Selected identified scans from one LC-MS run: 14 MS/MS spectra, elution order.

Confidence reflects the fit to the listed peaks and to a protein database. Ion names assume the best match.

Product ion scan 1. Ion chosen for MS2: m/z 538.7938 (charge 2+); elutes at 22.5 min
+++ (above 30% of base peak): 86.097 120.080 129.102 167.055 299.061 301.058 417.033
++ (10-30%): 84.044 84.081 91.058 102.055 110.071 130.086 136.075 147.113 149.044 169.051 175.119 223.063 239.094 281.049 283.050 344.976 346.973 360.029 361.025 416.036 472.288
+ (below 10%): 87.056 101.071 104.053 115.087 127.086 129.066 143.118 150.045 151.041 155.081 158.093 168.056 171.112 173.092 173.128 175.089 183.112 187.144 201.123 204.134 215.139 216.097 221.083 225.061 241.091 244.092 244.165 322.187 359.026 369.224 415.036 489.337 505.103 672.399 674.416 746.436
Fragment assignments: 84.044 imm. Q-NH3 | 84.081 imm. K-NH3 | 86.097 imm. L/I | 101.071 imm. Q | 104.053 imm. M | 129.102 y1-H2O | 130.086 y1-NH3 | 147.113 y1 | 175.089 a2 | 204.134 y2 | 746.436 y7
Hits:
#1 MAQTSLLQGK [probable]
Formula: C45H81N13O15S
Share of listed intensity explained: 18%

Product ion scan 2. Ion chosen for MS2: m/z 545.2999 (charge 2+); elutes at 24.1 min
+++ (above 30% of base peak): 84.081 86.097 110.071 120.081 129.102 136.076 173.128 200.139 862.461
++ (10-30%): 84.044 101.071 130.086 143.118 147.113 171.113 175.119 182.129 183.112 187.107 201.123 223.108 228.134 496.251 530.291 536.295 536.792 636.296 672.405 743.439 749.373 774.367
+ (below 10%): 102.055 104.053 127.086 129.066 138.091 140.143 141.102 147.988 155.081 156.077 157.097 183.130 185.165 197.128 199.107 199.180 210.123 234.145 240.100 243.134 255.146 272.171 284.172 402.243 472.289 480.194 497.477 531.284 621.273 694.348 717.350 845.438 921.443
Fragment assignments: 84.044 imm. Q-NH3 | 84.081 imm. K-NH3 | 86.097 imm. L/I | 101.071 a1 | 129.102 y1-H2O | 130.086 y1-NH3 | 147.113 y1 | 200.139 a2 | 210.123 b2-H2O | 228.134 b2 | 234.145 y2 | 480.194 y4 | 536.295 prec-H2O^2 | 536.792 prec-NH3^2 | 636.296 y5 | 749.373 y6 | 845.438 y7-NH3 | 862.461 y7
Hits:
#1 QVLIRPC[+45.9877]SK [probable]

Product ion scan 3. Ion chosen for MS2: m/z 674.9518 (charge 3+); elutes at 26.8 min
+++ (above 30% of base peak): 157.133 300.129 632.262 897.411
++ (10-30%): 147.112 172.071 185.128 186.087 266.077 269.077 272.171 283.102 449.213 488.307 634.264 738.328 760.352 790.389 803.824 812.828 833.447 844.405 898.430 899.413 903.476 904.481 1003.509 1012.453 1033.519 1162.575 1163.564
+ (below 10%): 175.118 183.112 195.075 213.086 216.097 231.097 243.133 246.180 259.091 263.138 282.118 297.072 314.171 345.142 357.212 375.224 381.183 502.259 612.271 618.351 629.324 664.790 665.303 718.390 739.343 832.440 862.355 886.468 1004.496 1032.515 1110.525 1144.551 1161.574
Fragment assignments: 172.071 b2 | 175.118 y1 | 186.087 internal GQ | 269.077 internal C[+45.9877]F-CO | 272.171 y2 | 282.118 b3-H2O | 283.102 b3-NH3 | 297.072 internal C[+45.9877]F | 300.129 b3 | 345.142 internal TQD | 381.183 b4-H2O | 449.213 y7^2 | 612.271 y10-H2O^2 | 632.262 y5 | 664.790 y11^2 | 738.328 y12^2 | 760.352 y6 | 803.824 y13-H2O^2 | 812.828 y13^2 | 862.355 y14^2 | 897.411 y7 | 1012.453 y8
Hits:
#1 NGQVC[+45.9877]FSTQDHKPC[+45.9877]NPR [probable]

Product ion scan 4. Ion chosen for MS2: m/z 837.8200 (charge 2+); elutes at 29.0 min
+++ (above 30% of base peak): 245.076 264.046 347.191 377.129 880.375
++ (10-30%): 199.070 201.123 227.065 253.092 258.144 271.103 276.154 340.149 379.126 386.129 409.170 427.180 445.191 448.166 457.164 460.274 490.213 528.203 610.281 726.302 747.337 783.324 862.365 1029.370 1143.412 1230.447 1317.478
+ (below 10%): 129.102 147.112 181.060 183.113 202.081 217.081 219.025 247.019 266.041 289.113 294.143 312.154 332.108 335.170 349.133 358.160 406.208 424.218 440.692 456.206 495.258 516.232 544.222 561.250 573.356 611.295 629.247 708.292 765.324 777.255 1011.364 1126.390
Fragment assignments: 183.113 internal LS-H2O | 201.123 internal LS | 202.081 internal SN | 217.081 a2 | 227.065 b2-H2O | 245.076 b2 | 253.092 y2-H2O | 264.046 internal NC[+45.9877] | 271.103 y2 | 289.113 internal SSN | 340.149 b3-H2O | 358.160 b3 | 386.129 y3 | 424.218 internal PGPTA | 427.180 b4-H2O | 440.692 y9^2 | 445.191 b4 | 456.206 internal PTAAD | 457.164 y4 | 495.258 internal PGPTAA | 528.203 y5 | 629.247 y6 | 708.292 y7-H2O | 726.302 y7 | 777.255 b7-H2O | 783.324 y8 | 862.365 y9-H2O | 880.375 y9 | 1011.364 y10-H2O | 1029.370 y10 | 1126.390 y11-NH3 | 1143.412 y11 | 1230.447 y12 | 1317.478 y13
Hits:
#1 EDLSSNC[+45.9877]PGPTAADHD [probable]

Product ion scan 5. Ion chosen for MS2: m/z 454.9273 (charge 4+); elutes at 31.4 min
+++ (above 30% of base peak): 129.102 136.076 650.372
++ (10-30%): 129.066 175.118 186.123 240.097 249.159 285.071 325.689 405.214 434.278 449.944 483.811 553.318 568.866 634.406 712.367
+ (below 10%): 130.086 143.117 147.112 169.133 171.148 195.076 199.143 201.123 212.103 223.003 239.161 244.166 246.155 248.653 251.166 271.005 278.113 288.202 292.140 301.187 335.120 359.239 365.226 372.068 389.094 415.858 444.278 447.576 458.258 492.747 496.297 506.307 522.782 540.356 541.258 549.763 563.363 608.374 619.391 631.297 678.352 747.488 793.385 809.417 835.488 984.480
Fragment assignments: 136.076 imm. Y | 175.118 y1 | 186.123 internal GK | 240.097 b2-H2O | 246.155 y2 | 248.653 y4^2 | 278.113 internal YN | 292.140 internal PGH | 325.689 y6^2 | 335.120 internal C[+45.9877]GK | 359.239 y3 | 389.094 b3-H2O | 492.747 y9^2 | 496.297 y4 | 541.258 y10-NH3^2 | 549.763 y10^2 | 553.318 y5 | 631.297 y11^2 | 650.372 y6 | 835.488 y8 | 984.480 y9
Hits:
#1 EQC[+45.9877]C[+45.9877]YNC[+45.9877]GKPGHLAR [probable]

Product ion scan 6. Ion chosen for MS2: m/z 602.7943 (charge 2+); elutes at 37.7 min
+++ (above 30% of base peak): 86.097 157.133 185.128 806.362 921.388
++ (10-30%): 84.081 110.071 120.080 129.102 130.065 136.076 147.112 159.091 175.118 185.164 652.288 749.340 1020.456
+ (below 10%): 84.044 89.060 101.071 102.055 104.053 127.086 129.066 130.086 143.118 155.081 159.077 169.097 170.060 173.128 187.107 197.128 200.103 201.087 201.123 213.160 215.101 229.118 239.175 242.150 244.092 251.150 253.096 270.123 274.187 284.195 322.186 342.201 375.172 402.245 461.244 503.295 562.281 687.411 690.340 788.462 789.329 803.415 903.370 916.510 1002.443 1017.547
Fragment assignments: 84.044 imm. Q-NH3 | 86.097 imm. L/I | 101.071 imm. Q | 127.086 internal GP-CO | 155.081 internal GP | 157.133 a2 | 175.118 y1 | 185.128 b2 | 185.164 internal LV-CO | 187.107 internal VD-CO | 213.160 internal LV | 215.101 internal VD | 274.187 y2 | 284.195 b3 | 375.172 y6^2 | 402.245 y3 | 503.295 y4 | 652.288 y5 | 749.340 y6 | 789.329 y7-NH3 | 806.362 y7 | 903.370 y8-H2O | 921.388 y8 | 1002.443 y9-H2O | 1020.456 y9
Hits:
#1 ALVDGPC[+45.9877]TQVR [probable]

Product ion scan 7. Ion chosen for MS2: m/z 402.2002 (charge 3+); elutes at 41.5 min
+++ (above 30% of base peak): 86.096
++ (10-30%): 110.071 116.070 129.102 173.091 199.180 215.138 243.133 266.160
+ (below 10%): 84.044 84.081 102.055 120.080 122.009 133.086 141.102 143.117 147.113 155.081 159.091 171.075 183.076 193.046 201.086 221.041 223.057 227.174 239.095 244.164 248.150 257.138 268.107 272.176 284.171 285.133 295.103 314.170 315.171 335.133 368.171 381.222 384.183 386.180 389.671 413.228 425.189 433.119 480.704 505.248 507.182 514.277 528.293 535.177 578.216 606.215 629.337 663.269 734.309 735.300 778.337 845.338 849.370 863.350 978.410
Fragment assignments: 84.044 imm. E-H2O | 84.081 imm. K-NH3 | 86.096 imm. L/I | 102.055 imm. E | 110.071 imm. H | 116.070 y1 | 120.080 imm. F | 173.091 internal EA-CO | 183.076 internal EA-H2O | 193.046 internal AC[+45.9877]-CO | 199.180 a2 | 201.086 internal EA | 215.138 internal LE-CO | 221.041 internal AC[+45.9877] | 227.174 b2 | 243.133 internal LE | 244.164 y2 | 257.138 internal FH-CO | 266.160 internal HK | 285.133 internal FH | 314.170 internal LEA | 315.171 y5^2 | 368.171 internal TFH-H2O | 381.222 y3 | 386.180 internal TFH | 389.671 y6^2 | 413.228 internal FHK | 425.189 y7^2 | 480.704 y8-H2O^2 | 514.277 internal TFHK | 528.293 y4 | 535.177 internal C[+45.9877]TFH | 629.337 y5 | 778.337 y6 | 849.370 y7 | 978.410 y8
Hits:
#1 LLEAC[+45.9877]TFHKP [probable]

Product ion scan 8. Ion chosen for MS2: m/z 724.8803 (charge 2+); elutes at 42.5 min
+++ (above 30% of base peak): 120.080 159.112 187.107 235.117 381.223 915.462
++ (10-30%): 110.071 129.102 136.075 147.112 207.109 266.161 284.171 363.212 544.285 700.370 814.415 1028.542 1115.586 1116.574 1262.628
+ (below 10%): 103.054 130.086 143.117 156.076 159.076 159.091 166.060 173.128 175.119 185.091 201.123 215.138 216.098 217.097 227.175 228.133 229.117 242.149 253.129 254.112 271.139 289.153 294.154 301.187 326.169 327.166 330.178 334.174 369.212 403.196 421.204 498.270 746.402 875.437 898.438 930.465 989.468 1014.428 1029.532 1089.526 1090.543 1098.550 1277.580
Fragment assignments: 110.071 imm. H | 120.080 imm. F | 129.102 y1-H2O | 130.086 y1-NH3 | 136.075 imm. Y | 147.112 y1 | 159.112 a2 | 173.128 internal SL-CO | 187.107 b2 | 201.123 internal SL | 215.138 internal LT | 216.098 internal TN | 235.117 internal PH | 266.161 y2-H2O | 271.139 internal NGV | 284.171 y2 | 334.174 b3 | 363.212 y3-H2O | 381.223 y3 | 403.196 b4-H2O | 421.204 b4 | 544.285 y4 | 700.370 y6 | 814.415 y7 | 898.438 y8-NH3 | 915.462 y8 | 1028.542 y9 | 1098.550 y10-NH3 | 1115.586 y10 | 1262.628 y11
Hits:
#1 SVFSLTNGVYPHK [secure]
Formula: C67H101N17O19
Share of listed intensity explained: 76%

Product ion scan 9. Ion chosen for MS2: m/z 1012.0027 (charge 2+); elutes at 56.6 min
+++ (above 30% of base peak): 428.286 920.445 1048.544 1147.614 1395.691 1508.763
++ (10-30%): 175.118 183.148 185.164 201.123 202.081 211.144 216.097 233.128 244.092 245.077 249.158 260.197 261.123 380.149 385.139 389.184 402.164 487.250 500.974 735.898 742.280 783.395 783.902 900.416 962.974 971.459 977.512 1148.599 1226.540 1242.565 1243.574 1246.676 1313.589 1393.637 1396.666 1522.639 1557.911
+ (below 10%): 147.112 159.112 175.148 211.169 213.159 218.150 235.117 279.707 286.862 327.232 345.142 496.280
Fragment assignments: 175.118 y1 | 216.097 b2 | 345.142 b3 | 385.139 b4-NH3 | 402.164 b4 | 920.445 y7 | 1048.544 y8 | 1147.614 y9 | 1246.676 y10 | 1395.691 y11 | 1508.763 y12
Hits:
#1 TNEGILC[+45.9877]VVKPLNYEER [probable]

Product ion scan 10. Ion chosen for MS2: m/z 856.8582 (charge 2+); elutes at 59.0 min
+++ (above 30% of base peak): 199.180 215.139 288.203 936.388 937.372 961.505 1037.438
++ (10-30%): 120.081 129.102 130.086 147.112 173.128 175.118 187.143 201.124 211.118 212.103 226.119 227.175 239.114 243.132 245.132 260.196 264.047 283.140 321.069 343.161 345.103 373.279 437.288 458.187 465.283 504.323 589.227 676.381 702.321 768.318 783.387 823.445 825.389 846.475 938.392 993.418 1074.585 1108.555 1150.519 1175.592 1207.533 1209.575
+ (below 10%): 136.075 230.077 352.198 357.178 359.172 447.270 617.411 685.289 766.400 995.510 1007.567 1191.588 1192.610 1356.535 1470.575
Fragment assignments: 175.118 y1 | 215.139 a2 | 243.132 b2 | 288.203 y2 | 321.069 internal NC[+45.9877]G | 357.178 b3 | 936.388 y8 | 1037.438 y9 | 1150.519 y10 | 1207.533 y11 | 1356.535 y12 | 1470.575 y13
Hits:
#1 LENC[+45.9877]GLTPASC[+45.9877]EDLR [probable]

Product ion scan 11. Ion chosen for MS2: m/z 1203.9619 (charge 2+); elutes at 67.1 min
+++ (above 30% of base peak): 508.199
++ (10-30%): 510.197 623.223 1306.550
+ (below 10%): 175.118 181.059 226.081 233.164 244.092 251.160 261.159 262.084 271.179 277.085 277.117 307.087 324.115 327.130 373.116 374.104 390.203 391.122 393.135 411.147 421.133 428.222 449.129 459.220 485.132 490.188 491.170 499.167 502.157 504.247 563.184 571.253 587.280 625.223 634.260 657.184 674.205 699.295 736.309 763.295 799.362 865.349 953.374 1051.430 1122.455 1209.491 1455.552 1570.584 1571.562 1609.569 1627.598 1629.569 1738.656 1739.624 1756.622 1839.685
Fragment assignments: 175.118 y1 | 226.081 internal EN-H2O | 233.164 a2 | 244.092 internal EN | 261.159 b2 | 262.084 internal NM[+15.9949] | 277.085 internal M[+15.9949]E | 277.117 internal FE | 307.087 y2-NH3 | 324.115 y2 | 390.203 b3 | 393.135 y3-H2O | 411.147 y3 | 449.129 internal M[+15.9949]EGD | 490.188 y4-H2O | 491.170 y4-NH3 | 504.247 b4 | 508.199 y4 | 571.253 internal PSAWE | 587.280 b5-CH4SO | 623.223 y5 | 634.260 b5-NH3 | 736.309 y6 | 763.295 b6-NH3 | 865.349 y7 | 1051.430 y8 | 1122.455 y9 | 1209.491 y10 | 1306.550 y11 | 1455.552 y12 | 1570.584 y13 | 1609.569 y14-H2O | 1627.598 y14 | 1738.656 y15-H2O | 1739.624 y15-NH3 | 1756.622 y15
Hits:
#1 LFENM[+15.9949]EGDC[+45.9877]PSAWEIDPSC[+45.9877]R [probable]

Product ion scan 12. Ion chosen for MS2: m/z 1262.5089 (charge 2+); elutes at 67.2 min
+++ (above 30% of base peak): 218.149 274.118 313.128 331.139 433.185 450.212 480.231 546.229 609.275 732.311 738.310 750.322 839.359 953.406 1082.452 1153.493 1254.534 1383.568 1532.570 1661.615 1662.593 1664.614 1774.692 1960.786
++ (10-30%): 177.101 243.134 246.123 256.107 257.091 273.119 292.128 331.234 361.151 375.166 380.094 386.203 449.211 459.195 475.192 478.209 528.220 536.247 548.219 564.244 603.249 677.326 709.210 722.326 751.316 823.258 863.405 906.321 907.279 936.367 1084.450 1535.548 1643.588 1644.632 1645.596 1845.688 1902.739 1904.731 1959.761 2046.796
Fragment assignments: 218.149 y2 | 243.134 internal IE | 246.123 a2 | 256.107 b2-H2O | 273.119 internal SGGA | 274.118 b2 | 292.128 internal SGF | 313.128 b3-H2O | 331.139 b3 | 331.234 y3 | 380.094 internal C[+45.9877]ET | 450.212 a4 | 478.209 b4 | 480.231 y4 | 609.275 y5 | 722.326 a8 | 732.311 b8-H2O | 738.310 y6 | 750.322 b8 | 839.359 y7 | 863.405 b9 | 936.367 y8-NH3 | 953.406 y8 | 1082.452 y9 | 1153.493 y10 | 1254.534 y11 | 1383.568 y12 | 1532.570 y13 | 1643.588 y14-H2O | 1661.615 y14 | 1774.692 y15 | 1902.739 y17 | 1959.761 y18 | 2046.796 y19
Hits:
#1 WSGFSGGAIEC[+45.9877]ETAENTEEC[+45.9877]IAK [probable]

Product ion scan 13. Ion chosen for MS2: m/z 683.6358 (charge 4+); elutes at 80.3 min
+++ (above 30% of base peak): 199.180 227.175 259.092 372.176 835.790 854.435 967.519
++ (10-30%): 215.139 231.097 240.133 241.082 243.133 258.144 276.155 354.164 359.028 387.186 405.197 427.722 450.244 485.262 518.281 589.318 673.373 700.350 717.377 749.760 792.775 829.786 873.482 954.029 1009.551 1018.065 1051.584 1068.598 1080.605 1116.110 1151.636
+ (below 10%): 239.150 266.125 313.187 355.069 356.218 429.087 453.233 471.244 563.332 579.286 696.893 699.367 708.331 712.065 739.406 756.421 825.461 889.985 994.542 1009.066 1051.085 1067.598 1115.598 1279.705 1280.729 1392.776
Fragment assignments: 199.180 a2 | 215.139 internal LE-CO | 227.175 b2 | 231.097 internal EE-CO | 241.082 internal EE-H2O | 243.133 internal LE | 258.144 y2-H2O | 259.092 internal EE | 266.125 internal HQ | 276.155 y2 | 313.187 internal LQA | 354.164 internal LEE-H2O | 356.218 b3 | 372.176 internal LEE | 387.186 y3-H2O | 405.197 y3 | 427.722 y7^2 | 450.244 internal LHQA | 471.244 internal EELV | 485.262 b4 | 518.281 y4 | 589.318 y5 | 696.893 y12^2 | 699.367 y6-H2O | 700.350 y6-NH3 | 712.065 y18^3 | 717.377 y6 | 749.760 y19^3 | 792.775 y20^3 | 835.790 y21^3 | 854.435 y7 | 873.482 y22^3 | 889.985 y15^2 | 954.029 y16^2 | 967.519 y8 | 1009.551 y17-NH3^2 | 1018.065 y17^2 | 1067.598 y18^2 | 1080.605 y9 | 1151.636 y10 | 1279.705 y11 | 1392.776 y12
Hits:
#1 LLEELVQKEKELQALLHQAIEEK [secure]
Formula: C122H207N31O39
Share of listed intensity explained: 80%

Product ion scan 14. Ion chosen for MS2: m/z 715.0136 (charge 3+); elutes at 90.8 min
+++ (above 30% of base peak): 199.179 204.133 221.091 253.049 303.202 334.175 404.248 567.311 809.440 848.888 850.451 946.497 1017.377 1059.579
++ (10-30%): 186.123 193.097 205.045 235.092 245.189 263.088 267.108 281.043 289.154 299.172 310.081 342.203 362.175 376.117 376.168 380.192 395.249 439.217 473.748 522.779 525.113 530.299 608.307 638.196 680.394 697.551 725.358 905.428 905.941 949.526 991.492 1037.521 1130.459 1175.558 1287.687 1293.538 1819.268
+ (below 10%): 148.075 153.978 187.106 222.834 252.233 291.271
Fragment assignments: 186.123 y2-H2O | 187.106 y2-NH3 | 193.097 a2 | 204.133 y2 | 221.091 b2 | 235.092 internal IC[+45.9877]-CO | 253.049 internal C[+45.9877]M-CO | 263.088 internal IC[+45.9877] | 267.108 internal HE | 281.043 internal C[+45.9877]M | 303.202 y3 | 334.175 b3 | 342.203 internal DLI | 376.117 internal MED | 376.168 internal IIC[+45.9877] | 380.192 internal IHE | 404.248 y4 | 473.748 y8^2 | 525.113 internal C[+45.9877]MED | 567.311 y5 | 680.394 y6 | 809.440 y7 | 848.888 y14^2 | 905.428 y15^2 | 946.497 y8 | 1059.579 y9 | 1287.687 y11
Hits:
#1 YGIIC[+45.9877]MEDLIHEIYTVGK [probable]

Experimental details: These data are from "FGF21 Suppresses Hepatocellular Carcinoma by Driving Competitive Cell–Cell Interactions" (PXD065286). Taxonomy: Canis lupus familiaris. Conditions of this sample: strain: MDCK; material: cells; genotype: FLAG-tagged ASK1 stable expression with tetracycline-inducible Scrib shRNA; extract: biotin switch, anti-FLAG immunoprecipitation of ASK1, trypsin digest. The protein sample was treated with trypsin for digestion. The mass spectrometer was Q Exactive.